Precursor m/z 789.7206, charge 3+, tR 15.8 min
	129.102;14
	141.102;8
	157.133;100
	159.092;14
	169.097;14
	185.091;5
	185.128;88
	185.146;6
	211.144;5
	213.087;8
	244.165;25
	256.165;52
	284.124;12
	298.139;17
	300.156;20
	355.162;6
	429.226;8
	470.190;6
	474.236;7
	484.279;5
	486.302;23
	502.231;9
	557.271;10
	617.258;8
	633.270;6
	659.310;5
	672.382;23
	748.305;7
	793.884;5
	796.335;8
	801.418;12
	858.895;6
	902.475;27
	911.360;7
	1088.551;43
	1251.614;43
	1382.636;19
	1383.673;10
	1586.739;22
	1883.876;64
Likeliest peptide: ALALDPAEGFMYWTEWGGKPK
Match confidence: 99%
PTMs: none | Molecular formula: C112H159N25O30S | Theoretical neutral mass: 2366.1405 Da | Error: -0.2 ppm | Backbone bonds with an ion: 12 of 20 | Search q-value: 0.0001 | Residues whose order the peaks leave open: A1-L2, L4-D5, P6-E8, G9-F10, G17-K19, P20-K21
Peak annotations: 129.102: y1-H2O, 141.102: internal PA-CO, 157.133: a2, 159.092: immonium W, 169.097: internal PA, 185.091: internal DP-CO, 185.128: b2, 213.087: internal DP, 244.165: y2, 256.165: b3, 284.124: internal DPA, 298.139: internal PAE, 300.156: internal ALD, 355.162: internal PAEG, 429.226: internal WGGK, 484.279: b5, 486.302: y5, 502.231: internal PAEGF, 633.270: internal PAEGFM, 672.382: y6, 793.884: y13^2, 801.418: y7, 902.475: y8, 1088.551: y9, 1251.614: y10, 1382.636: y11, 1586.739: y13, 1883.876: y16

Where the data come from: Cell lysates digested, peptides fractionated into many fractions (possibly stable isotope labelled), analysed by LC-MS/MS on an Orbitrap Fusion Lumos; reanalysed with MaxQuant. The sample: material: cells. The digest was prepared with trypsin. Data acquired on Orbitrap Fusion Lumos.